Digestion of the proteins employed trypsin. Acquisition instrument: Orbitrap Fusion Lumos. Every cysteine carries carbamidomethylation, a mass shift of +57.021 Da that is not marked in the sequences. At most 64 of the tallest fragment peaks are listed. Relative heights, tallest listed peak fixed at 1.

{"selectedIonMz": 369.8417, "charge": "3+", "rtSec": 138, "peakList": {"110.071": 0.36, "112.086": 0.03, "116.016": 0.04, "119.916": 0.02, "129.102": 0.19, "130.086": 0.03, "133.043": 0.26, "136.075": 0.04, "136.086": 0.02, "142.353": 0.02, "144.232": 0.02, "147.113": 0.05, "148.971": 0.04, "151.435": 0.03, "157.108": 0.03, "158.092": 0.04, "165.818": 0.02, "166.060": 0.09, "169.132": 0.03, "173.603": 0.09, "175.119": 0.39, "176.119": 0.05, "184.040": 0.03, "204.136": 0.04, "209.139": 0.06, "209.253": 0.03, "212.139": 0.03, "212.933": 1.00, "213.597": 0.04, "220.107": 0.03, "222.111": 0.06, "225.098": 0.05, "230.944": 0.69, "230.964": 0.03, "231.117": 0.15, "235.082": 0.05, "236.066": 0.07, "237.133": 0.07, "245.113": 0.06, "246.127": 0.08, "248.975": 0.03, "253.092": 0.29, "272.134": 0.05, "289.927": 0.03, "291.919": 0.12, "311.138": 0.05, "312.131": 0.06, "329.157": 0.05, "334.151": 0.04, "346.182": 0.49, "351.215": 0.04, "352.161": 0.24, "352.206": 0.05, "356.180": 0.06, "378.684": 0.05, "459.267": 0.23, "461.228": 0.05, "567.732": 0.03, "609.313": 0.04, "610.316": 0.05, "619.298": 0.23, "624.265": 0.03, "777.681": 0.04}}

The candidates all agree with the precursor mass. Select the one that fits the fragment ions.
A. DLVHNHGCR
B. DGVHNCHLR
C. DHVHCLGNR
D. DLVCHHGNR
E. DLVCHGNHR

C, i.e. DHVHCLGNR. b and y ions matched: 1 for A, 1 for B, 8 for C, 2 for D and 1 for E.

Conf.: very high
Fragment assignments:
175.119 y1+
346.182 y3+
459.267 y4+
619.298 y5+
378.684 y6++
253.092 b2+
352.161 b3+
245.113 b4++
157.108 y1-H2O+
158.092 y1-NH3+
272.134 y2-NH3+
329.157 y3-NH3+
235.082 b2-H2O+
334.151 b3-H2O+
225.098 a2+
110.071 imm H
112.086 imm R-NH3
133.043 imm C(cam)